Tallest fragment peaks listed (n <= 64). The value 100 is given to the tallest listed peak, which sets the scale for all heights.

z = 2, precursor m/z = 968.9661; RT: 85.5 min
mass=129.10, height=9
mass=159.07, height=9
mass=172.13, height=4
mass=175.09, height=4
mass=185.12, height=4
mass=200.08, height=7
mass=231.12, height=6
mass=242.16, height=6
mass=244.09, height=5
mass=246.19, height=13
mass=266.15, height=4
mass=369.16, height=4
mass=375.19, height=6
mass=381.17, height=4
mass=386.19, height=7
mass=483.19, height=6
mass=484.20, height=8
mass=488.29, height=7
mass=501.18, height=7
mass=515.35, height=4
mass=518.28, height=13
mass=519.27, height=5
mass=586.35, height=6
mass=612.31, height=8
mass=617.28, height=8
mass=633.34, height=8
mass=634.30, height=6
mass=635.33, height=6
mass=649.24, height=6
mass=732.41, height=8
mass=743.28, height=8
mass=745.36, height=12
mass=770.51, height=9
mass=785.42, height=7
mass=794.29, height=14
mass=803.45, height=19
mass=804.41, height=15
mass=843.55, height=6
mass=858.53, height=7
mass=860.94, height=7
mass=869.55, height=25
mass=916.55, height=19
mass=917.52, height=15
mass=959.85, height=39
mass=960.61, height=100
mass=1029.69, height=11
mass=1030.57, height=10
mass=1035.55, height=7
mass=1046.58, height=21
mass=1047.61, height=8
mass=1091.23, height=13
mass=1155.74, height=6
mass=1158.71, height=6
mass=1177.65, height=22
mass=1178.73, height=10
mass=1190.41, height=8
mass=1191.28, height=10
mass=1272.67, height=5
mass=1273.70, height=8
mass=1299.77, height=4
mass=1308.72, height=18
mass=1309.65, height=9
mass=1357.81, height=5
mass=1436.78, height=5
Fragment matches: y1 +R (175.09); y2 +A (246.19); y3 +E (375.19); y4 +L (488.29); y5 +E (617.28); y6 +K (745.36); y7 +L (858.53); y9 +ST (1046.58); y10 +M (1177.65); y11 +M (1308.72); y12 +Q (1436.78); y14(2+) +WD (869.55); b2 +QA (200.08); b3 +W (386.19); b4 +D (501.18); b3-NH3 (369.16); b4-H2O (483.19); b4-NH3 (484.20); b5-NH3 (612.31); b6-NH3 (743.28); a2 (172.13); a6 (732.41); parent-H2O(2+) (959.85); Imm-W (159.07); y9 isotope (1047.61); y10 isotope (1178.73); y11 isotope (1309.65)
Proposed peptides:
#1 QAWDQMMSTLKELEAR	99%
PTMs: none
Formula: C82H133N23O27S2
Theoretical neutral mass: 1935.9183 Da
Precursor error: -0.3 ppm
Matched intensity: 42%
From protein: Myb-binding protein 1A (Mybbp1a, Q7TPV4)
Location: 569-584
Protein's organism: Mus musculus
Observed mass: 1935.918 Da

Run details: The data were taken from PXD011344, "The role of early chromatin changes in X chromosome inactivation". The specimen is from Mus musculus. Conditions of this sample: strain: TX1072 female embryonic stem cell line or derived clone; material: embryonic stem cell nuclear extract; extract: anti-FLAG immunoprecipitation, on-bead digest. Peptides were generated by digestion with trypsin. MS instrument: Orbitrap Fusion | fragmentation: HCD. Fragment tolerance: 0.5 m/z.